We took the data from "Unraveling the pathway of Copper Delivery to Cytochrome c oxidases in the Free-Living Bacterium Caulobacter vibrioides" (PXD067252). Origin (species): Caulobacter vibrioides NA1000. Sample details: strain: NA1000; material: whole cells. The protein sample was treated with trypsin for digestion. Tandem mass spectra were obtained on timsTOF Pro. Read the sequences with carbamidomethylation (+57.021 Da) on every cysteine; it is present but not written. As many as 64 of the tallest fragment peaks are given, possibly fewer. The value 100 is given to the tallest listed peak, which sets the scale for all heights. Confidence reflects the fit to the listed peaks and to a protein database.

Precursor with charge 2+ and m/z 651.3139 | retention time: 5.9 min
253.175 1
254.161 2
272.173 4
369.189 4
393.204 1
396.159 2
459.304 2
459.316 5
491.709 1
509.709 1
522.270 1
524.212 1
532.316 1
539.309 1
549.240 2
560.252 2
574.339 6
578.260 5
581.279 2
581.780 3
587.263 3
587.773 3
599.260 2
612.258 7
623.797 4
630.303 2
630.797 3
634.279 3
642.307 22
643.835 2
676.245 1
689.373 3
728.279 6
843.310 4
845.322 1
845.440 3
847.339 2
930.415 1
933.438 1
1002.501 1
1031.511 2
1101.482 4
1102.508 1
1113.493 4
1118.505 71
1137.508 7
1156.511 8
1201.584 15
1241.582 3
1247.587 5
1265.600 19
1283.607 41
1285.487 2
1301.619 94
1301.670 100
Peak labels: 459.316 (y3 +RRK) | 574.339 (y4 +D) | 689.373 (y5 +D) | 933.438 (y7 +ED) | 254.161 (b2 +RP) | 369.189 (b3 +D) | 728.279 (b6 +EDD) | 843.310 (b7 +D) | 578.260 (b9++ +RR) | 1137.508 (b9-H2O) | 642.307 (prec-H2O++) | 1301.619 (prec)
Rank 1: RPDEDDDRRK
How sure: good, 90%
PTMs: none; Molecular formula: C50H84N20O21; Monoisotopic mass: 1300.6120 Da; Precursor mass error: +1.0 ppm; Backbone bonds with an ion: 6 of 9; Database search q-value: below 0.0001; Protein's organism: Caulobacter vibrioides; Observed mass: 1300.613 Da